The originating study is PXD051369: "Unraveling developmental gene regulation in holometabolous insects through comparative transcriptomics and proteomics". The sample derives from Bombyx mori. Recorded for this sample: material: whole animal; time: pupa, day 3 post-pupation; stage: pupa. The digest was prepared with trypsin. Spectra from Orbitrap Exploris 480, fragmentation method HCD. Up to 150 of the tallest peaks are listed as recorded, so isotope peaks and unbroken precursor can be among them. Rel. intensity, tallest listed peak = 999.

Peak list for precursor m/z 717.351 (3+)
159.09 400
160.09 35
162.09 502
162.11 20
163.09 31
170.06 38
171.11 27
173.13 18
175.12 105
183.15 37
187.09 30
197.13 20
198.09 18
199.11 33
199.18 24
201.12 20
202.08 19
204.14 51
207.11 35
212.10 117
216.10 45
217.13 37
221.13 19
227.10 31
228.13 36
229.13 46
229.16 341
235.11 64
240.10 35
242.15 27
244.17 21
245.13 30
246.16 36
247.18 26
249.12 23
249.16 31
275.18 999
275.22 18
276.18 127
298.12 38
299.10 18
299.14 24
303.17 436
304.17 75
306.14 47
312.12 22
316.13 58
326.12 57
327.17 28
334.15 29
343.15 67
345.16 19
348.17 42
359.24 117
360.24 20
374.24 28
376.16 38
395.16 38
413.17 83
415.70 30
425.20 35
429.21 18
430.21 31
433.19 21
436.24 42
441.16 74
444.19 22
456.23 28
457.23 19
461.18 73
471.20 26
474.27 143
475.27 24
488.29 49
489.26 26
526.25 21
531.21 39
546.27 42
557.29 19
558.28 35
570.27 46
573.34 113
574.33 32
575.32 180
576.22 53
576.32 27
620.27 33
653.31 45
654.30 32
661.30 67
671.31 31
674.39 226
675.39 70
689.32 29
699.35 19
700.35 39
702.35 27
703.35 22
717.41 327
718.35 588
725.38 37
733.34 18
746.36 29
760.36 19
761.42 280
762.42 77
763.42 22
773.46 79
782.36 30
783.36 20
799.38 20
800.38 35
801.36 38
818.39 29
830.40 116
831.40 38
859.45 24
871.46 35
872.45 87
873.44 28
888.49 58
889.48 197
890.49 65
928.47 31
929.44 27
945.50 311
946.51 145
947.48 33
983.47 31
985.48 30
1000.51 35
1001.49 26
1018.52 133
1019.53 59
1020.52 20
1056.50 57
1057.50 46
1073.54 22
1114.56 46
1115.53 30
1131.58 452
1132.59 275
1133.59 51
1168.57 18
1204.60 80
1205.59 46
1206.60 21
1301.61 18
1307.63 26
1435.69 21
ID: GAPNMLNTFWEQSTVDLAR
Confidence: high, 99%
Modifications: none | Calculated monoisotopic mass: 2149.0262 Da | Matched intensity: 24% | Measured neutral mass: 2149.031 Da | Order taken from the database: G1-M5, L6-T8
Fragment annotation:
159.09 W immonium
160.09 W immonium 13C
175.12 y1
229.13 y2-NH3
246.16 y2
343.15 internal-PNM
359.24 y3
360.24 y3 13C
436.24 y8-H2O++
444.19 internal-WEQ
456.23 internal-PNML
471.20 b5
474.27 y4
570.27 internal-PNMLN
573.34 y5
674.39 y6
675.39 y6 13C
761.42 y7
762.42 y7 13C
763.42 y7 13C2
782.36 b8-NH3
783.36 b8-NH3 13C
799.38 b8
871.46 y8-H2O
872.45 y8-NH3
889.48 y8
890.49 y8 13C
1000.51 y9-H2O
1001.49 y9-NH3
1018.52 y9
1019.53 y9 13C
1204.60 y10
1435.69 y12-NH3